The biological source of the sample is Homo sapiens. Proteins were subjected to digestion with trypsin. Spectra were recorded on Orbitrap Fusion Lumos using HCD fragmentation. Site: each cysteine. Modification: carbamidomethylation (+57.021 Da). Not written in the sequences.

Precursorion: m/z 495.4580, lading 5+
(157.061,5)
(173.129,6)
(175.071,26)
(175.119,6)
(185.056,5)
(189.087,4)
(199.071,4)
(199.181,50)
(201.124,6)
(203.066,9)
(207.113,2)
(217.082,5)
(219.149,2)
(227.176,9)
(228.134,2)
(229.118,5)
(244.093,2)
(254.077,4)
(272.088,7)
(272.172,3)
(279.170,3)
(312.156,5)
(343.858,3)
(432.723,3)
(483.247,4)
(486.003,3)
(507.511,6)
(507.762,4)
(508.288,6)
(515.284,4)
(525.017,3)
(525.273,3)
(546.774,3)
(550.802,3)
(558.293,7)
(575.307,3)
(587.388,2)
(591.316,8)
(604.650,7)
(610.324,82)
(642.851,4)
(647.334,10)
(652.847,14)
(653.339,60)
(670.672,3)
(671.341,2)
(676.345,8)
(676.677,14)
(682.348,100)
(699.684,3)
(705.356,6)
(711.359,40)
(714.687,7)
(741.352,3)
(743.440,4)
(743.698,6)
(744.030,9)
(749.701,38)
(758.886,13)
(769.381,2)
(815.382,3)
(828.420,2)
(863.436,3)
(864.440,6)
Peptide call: LIDSSEGVRPDGFAHIRDFVSR
Match probability: 0.99
Alternatives: none
Calculated monoisotopic mass: 2472.2510 Da
Precursor mass error: +1.1 ppm
Cleavages seen: 13 of 21
Protein: Collagen alpha-3(VI) chain (COL6A3, P12111)
Species: Homo sapiens
Peptide ends: one end was not made by the enzyme
Order taken from the database: P10-D11, G12-F13, H15-D18, F19-S21
Interpreted peaks: 175.119 is y1+; 508.288 is y4+; 515.284 is y8++; 343.858 is y8+++; 550.802 is y9++; 652.847 is y11++; 758.886 is y13++; 558.293 is y14+++; 591.316 is y15+++; 610.324 is y16+++; 653.339 is y17+++; 682.348 is y18+++; 711.359 is y19+++; 749.701 is y20+++; 227.176 is b2+; 828.420 is y14-NH3++; 199.181 is a2+; 157.061 is internal SS-H2O; 175.071 is internal SS; 185.056 is internal DS-H2O; 189.087 is internal SE-CO; 199.071 is internal SE-H2O; 201.124 is internal ID-CO; 203.066 is internal DS; 217.082 is internal SE; 229.118 is internal ID